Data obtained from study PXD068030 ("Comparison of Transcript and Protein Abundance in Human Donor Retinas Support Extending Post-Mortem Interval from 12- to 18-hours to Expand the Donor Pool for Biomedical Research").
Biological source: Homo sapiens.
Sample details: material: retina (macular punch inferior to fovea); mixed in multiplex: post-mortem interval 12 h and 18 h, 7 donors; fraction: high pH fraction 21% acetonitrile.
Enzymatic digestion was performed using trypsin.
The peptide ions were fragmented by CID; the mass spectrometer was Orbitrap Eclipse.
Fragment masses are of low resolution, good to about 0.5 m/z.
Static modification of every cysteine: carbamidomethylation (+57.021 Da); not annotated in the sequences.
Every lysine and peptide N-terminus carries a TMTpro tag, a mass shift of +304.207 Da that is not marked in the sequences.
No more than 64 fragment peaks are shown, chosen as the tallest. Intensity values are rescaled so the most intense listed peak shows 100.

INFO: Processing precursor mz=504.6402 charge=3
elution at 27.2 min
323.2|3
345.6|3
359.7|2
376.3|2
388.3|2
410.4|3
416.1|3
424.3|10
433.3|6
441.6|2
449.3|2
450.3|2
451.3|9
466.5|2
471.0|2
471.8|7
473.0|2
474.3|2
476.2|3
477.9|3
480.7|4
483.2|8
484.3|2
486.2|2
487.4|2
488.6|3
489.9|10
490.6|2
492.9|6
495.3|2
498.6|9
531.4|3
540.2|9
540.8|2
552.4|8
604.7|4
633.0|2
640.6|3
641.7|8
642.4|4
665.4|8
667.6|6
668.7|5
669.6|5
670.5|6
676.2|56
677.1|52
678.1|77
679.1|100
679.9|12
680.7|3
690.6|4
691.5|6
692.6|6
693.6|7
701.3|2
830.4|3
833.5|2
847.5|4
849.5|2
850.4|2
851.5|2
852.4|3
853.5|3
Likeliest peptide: QREELTK
Conf.: fairly high, 90%
Mods: only the fixed ones
Chemical formula: C53[13C]14H116N14[15N]4O20
Precursor error: +1.5 ppm
Bonds covered: 4 of 6
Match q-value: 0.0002
Protein match: Kinesin-like protein KIF21A (KIF21A, Q7Z4S6)
Position in protein: 953-959
Species: Homo sapiens
Precursor neutral mass: 1510.899 Da
Order not fixed by the main ion series: R2-E4
Fragment ions:
ion	m/z
y1	451.3
y2	552.4
y3	665.4
y6++	540.2
b4	847.5
b4++	424.3
prec-H2O+++	498.6